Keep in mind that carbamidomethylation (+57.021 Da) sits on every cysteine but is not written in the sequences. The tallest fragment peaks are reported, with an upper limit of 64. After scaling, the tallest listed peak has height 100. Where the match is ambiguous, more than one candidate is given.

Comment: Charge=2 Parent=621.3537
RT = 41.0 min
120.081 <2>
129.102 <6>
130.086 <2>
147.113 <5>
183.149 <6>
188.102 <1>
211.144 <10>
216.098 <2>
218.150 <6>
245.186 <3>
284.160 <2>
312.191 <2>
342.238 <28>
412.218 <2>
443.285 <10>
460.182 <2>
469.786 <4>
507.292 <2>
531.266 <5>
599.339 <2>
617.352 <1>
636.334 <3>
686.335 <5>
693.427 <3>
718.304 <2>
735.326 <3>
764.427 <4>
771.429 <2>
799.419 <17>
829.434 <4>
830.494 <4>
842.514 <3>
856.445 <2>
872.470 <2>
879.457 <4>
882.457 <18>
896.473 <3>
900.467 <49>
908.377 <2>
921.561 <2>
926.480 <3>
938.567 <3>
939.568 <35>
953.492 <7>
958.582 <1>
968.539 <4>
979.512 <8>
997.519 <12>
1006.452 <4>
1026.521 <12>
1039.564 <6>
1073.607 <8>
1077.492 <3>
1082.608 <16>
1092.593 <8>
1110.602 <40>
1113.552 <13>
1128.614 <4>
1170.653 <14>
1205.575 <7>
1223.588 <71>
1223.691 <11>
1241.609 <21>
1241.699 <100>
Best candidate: APDKHHITPLL
P(correct): 99%
Runners-up: none
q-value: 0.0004
From protein: Myotrophin (MTPN, P58546)
Protein positions: 63-73
Order not shown by the fragments: none
Fragment ions: precursor (1241.70); b8 (900.47); b10 (1110.60); y3 (342.24); b8-H2O (882.46); b7 (799.42); a10 (1082.61); y10 (1170.65); b9 (997.52); y4 (443.29); b10-H2O (1092.59); y9 (1073.61); b9-H2O (979.51); b5-H2O (531.27); b6 (686.34); y7 (830.49); y2 (245.19); y6 (693.43); a8 (872.47); b4 (412.22); int ITP (312.19); a7 (771.43); y8 (958.58)

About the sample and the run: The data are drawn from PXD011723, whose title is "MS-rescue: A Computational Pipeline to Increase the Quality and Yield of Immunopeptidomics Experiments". Sample organism: Homo sapiens. The peptides were measured without protease digestion. Instrument | Orbitrap Fusion Lumos.